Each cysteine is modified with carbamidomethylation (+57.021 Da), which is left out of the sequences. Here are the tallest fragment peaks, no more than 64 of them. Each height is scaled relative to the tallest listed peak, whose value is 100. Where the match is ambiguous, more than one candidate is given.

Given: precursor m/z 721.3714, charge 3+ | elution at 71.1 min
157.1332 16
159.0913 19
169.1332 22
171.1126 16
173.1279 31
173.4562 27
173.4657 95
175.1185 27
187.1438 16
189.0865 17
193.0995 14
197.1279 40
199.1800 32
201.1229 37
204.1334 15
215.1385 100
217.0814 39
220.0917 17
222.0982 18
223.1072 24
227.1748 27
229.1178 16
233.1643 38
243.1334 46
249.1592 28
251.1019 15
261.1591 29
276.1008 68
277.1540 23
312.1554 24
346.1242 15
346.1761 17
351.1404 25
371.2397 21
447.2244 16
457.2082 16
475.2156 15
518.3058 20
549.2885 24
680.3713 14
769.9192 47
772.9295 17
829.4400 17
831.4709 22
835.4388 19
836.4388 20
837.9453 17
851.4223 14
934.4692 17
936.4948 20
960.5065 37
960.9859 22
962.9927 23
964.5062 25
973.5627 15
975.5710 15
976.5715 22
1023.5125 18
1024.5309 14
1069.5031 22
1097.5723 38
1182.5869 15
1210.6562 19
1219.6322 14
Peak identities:
mz,ion
175.1185,y(1)
371.2397,y(3)
518.3058,y(4)
831.4709,y(7)
960.5065,y(8)
1097.5723,y(9)
549.2885,y(9)^2
1210.6562,y(10)
769.9192,y(14)^2
243.1334,b(2)
215.1385,a(2)
276.1008,int M(+15.99)GA
Interpretation: ELAYM(+15.99)GATVLHEEAIFPVR
Match confidence: near certain
PTMs: oxidation on M5 | Theoretical neutral mass: 2161.0878 Da | Mass error: +2.1 ppm | Observed mass: 2161.092 Da

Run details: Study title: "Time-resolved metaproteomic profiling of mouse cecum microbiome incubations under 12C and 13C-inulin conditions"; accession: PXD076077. The sample was digested using trypsin. Tandem mass spectra were obtained on Orbitrap Fusion by means of HCD fragmentation.